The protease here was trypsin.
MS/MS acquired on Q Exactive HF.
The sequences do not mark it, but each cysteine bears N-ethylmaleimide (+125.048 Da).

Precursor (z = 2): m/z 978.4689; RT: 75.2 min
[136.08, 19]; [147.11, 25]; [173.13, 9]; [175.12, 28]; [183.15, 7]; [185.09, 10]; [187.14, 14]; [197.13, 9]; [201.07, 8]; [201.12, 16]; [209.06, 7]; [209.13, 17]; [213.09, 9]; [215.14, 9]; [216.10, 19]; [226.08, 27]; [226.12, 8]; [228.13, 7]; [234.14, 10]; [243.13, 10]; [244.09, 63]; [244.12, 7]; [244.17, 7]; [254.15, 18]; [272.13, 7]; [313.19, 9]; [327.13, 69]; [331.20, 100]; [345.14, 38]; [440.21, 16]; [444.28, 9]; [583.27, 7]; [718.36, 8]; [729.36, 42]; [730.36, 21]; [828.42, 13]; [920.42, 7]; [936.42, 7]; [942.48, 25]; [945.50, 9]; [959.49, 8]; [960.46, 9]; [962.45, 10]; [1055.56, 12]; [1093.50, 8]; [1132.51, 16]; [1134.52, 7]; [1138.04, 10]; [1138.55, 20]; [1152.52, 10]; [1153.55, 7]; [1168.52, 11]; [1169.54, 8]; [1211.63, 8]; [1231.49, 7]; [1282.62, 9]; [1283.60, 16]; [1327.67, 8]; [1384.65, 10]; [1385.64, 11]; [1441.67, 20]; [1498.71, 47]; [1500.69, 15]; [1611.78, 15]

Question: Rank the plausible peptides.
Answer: NETLGGTCLNVGCIPSK (0.99)

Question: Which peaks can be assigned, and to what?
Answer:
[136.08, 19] [n/a]; [147.11, 25] [y(1)+]; [173.13, 9] [n/a]; [175.12, 28] [n/a]; [183.15, 7] [n/a]; [185.09, 10] [internal-PS]; [187.14, 14] [internal-TL-CO]; [197.13, 9] [internal-TL-H2O]; [201.07, 8] [n/a]; [201.12, 16] [n/a]; [209.06, 7] [n/a]; [209.13, 17] [n/a]; [213.09, 9] [n/a]; [215.14, 9] [internal-TL]; [216.10, 19] [a(2)+]; [226.08, 27] [b(2)-H2O+]; [226.12, 8] [n/a]; [228.13, 7] [internal-LN]; [234.14, 10] [y(2)+]; [243.13, 10] [n/a]; [244.09, 63] [b(2)+]; [244.12, 7] [n/a]; [244.17, 7] [n/a]; [254.15, 18] [n/a]; [272.13, 7] [n/a]; [313.19, 9] [y(3)-H2O+]; [327.13, 69] [b(3)-H2O+]; [331.20, 100] [y(3)+]; [345.14, 38] [b(3)+]; [440.21, 16] [b(4)-H2O+]; [444.28, 9] [y(4)+]; [583.27, 7] [n/a]; [718.36, 8] [n/a]; [729.36, 42] [y(6)+]; [730.36, 21] [n/a]; [828.42, 13] [y(7)+]; [920.42, 7] [n/a]; [936.42, 7] [n/a]; [942.48, 25] [y(8)+]; [945.50, 9] [n/a]; [959.49, 8] [n/a]; [960.46, 9] [n/a]; [962.45, 10] [n/a]; [1055.56, 12] [y(9)+]; [1093.50, 8] [n/a]; [1132.51, 16] [n/a]; [1134.52, 7] [n/a]; [1138.04, 10] [n/a]; [1138.55, 20] [n/a]; [1152.52, 10] [n/a]; [1153.55, 7] [n/a]; [1168.52, 11] [n/a]; [1169.54, 8] [n/a]; [1211.63, 8] [n/a]; [1231.49, 7] [n/a]; [1282.62, 9] [n/a]; [1283.60, 16] [y(10)+]; [1327.67, 8] [n/a]; [1384.65, 10] [y(11)+]; [1385.64, 11] [y(11)+ isotope]; [1441.67, 20] [y(12)+]; [1498.71, 47] [y(13)+]; [1500.69, 15] [n/a]; [1611.78, 15] [y(14)+]

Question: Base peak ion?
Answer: It is y(3)+ at m/z 331.20: the last 3 residues (PSK), charge 1+.

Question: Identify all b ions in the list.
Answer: b2 and b3.